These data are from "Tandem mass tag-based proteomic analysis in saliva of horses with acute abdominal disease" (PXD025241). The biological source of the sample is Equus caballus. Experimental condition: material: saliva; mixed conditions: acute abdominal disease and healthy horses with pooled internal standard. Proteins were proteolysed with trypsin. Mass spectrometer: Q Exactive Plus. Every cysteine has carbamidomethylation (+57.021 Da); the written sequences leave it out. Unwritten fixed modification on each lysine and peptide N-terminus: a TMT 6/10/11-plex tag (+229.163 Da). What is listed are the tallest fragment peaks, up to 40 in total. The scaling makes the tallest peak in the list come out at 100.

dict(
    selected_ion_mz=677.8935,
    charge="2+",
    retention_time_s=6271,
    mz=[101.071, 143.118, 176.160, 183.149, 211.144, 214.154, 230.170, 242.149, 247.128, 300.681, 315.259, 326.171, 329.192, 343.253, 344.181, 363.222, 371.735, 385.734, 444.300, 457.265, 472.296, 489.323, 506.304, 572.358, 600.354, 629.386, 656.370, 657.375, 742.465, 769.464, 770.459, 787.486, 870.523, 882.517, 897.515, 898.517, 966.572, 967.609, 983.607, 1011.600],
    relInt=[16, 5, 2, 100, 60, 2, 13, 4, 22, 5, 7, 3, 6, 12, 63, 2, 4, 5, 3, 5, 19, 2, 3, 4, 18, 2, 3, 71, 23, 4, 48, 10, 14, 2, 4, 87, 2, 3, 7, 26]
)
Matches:
  LEQGIQLPLD, very strong
Calculated mass: 1353.7707 Da
Precursor error: +1.3 ppm
Intensity explained: 91%
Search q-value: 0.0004
Protein: Parotid secretory protein (Q0PMN3)
Position in protein: 239-248
Cleavage: one end was not made by the enzyme
Residues whose order the peaks leave open: L9-D10
Matched peaks: 247.128: y2+, 344.181: y3+, 457.265: y4+, 343.253: b1+, 472.296: b2+, 600.354: b3+, 657.375: b4+, 770.459: b5+, 898.517: b6+, 1011.600: b7+, 326.171: y3-H2O+, 315.259: a1+, 444.300: a2+, 572.358: a3+, 742.465: a5+, 870.523: a6+, 983.607: a7+, 183.149: internal LP-CO, 211.144: internal LP, 214.154: internal IQ-CO, 242.149: internal IQ, 101.071: imm. Q, 230.170: whole tag